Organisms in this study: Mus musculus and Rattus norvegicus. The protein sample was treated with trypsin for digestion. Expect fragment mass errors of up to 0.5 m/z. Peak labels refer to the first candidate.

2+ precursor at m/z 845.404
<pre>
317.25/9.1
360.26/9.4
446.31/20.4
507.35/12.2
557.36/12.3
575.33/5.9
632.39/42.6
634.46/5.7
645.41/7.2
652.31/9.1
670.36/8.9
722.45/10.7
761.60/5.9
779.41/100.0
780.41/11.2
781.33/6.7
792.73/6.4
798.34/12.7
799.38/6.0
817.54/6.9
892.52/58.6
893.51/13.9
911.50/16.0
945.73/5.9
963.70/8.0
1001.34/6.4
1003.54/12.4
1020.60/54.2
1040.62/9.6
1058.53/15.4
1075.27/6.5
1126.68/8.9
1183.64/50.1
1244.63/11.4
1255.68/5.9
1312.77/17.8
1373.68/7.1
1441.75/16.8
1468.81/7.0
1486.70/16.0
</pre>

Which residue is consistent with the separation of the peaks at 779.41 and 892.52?
The spacing of 113.11 matches leucine or isoleucine (L/I), whose residue mass is 113.08.

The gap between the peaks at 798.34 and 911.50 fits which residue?
Between the peaks lies a gap of 113.16, matching leucine or isoleucine (L/I), for which the residue mass is 113.08.

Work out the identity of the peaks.
317.25 = y3 +LGK; 446.31 = y4 +E; 632.39 = y5 +E[+57.0215]; 779.41 = y6 +F; 892.52 = y7 +L; 1020.60 = y8 +Q; 1183.64 = y9 +Y; 1312.77 = y10 +E; 1441.75 = y11 +E; 507.35 = b4; 670.36 = b5 +Y; 798.34 = b6 +Q; 911.50 = b7 +L; 1058.53 = b8 +F; 1244.63 = b9 +E[+57.0215]; 1373.68 = b10 +E; 1486.70 = b11 +L; 1003.54 = y8-NH3; 360.26 = b3-H2O; 652.31 = b5-H2O; 1040.62 = b8-H2O; 1468.81 = b11-H2O; 799.38 = b6 M+1; 893.51 = y7 M+1

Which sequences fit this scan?
FTEEYQLFE[+57.0215]ELGK, good, 90%

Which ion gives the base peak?
The peak at m/z 779.41 comes from y6, that is, the last 6 residues (FEELGK), charge 1+.

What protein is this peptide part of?
Calcium/calmodulin-dependent protein kinase type II subunit alpha (Camk2a, P11798, Mus musculus), residues 9 to 21; the same sequence is also encoded elsewhere (other genes: 1).

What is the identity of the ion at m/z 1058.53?
The m/z 1058.53 peak is b8, meaning the first 8 residues (FTEEYQLF), charge 1+.

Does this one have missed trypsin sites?
None present.